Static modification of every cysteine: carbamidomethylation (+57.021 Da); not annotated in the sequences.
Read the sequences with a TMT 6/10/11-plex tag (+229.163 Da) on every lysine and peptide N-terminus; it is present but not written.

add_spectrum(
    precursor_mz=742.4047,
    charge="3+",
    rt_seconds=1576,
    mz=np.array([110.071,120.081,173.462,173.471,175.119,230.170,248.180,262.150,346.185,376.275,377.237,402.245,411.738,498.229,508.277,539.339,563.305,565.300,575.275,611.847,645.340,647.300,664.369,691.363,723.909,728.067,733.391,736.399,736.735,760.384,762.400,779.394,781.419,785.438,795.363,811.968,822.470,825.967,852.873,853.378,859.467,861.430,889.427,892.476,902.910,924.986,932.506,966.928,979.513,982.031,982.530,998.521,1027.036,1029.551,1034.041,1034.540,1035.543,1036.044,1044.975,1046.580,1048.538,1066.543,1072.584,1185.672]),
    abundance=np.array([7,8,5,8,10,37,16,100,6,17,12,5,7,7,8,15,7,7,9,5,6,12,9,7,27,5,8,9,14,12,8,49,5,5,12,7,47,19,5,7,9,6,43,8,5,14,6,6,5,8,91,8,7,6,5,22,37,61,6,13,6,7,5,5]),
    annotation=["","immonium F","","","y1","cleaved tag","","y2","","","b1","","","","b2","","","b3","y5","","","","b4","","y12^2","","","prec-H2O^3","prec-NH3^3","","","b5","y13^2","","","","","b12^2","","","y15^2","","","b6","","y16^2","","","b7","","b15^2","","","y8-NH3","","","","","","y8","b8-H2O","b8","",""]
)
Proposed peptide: FMGVDISSIGGKPTDSR
Est. probability: 99%
Molecular formula: C91[13C]8H163N23[15N]2O30S; Calculated monoisotopic mass: 2224.1927 Da; Precursor mass error: -0.2 ppm; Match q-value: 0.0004; From protein: Carboxypeptidase (CTHT_0063260, G0SEC5); Protein positions: 467-483; Taxon: Chaetomium thermophilum; Observed mass: 2224.192 Da

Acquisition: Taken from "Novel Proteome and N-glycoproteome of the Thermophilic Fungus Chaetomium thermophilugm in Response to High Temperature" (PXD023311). The sample comes from Thermochaetoides thermophila. Recorded for this sample: strain: CGMCC 3.17990; material: mycelium; medium: CCM medium; time: 3 days growth; temperature: 30, 50 and 55 °C mixed in one TMT set; fraction: 2. The sample was digested using trypsin. Spectra were recorded on Q Exactive Plus using HCD fragmentation.